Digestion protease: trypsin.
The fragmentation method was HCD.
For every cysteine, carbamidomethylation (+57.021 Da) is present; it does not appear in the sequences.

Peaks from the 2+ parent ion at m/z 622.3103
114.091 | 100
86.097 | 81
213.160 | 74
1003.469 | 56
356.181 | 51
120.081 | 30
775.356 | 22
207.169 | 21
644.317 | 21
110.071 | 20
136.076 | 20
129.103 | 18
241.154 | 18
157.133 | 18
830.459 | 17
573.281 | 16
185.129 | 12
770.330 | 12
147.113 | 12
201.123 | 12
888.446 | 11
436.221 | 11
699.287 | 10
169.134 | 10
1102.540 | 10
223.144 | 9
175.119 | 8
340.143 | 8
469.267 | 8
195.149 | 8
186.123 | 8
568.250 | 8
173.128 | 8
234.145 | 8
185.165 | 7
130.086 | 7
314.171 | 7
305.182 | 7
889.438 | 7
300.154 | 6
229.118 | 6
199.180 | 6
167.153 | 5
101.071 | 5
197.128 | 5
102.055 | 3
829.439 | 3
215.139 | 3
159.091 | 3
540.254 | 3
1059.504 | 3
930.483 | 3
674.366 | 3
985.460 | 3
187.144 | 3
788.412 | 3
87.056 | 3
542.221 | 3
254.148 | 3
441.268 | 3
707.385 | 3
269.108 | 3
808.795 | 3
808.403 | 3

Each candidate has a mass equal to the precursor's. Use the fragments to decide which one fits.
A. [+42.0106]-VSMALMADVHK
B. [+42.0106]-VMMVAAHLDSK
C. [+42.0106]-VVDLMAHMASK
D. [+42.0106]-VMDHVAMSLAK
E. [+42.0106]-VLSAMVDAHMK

C, i.e. [+42.0106]-VVDLMAHMASK. Matching b and y ions: 3 for A, 3 for B, 14 for C, 2 for D and 2 for E.

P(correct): 0.99
Fragment matches:
y1	147.113
y2	234.145
y3	305.182
y4	436.221
y5	573.281
y6	644.317
y7	775.356
y8	888.446
y9	1003.469
y10	1102.540
b2	241.154
b3	356.181
b4	469.267
b7	808.403
y1-H2O	129.103
y1-NH3	130.086
y9-H2O	985.460
b2-H2O	223.144
b10-H2O(2+)	540.254
a1	114.091
a2	213.160
a4	441.268
internal-DL-CO	201.123
internal-DL	229.118
internal-HM	269.108
internal-MAH	340.143
immonium L/I	86.097
immonium H	110.071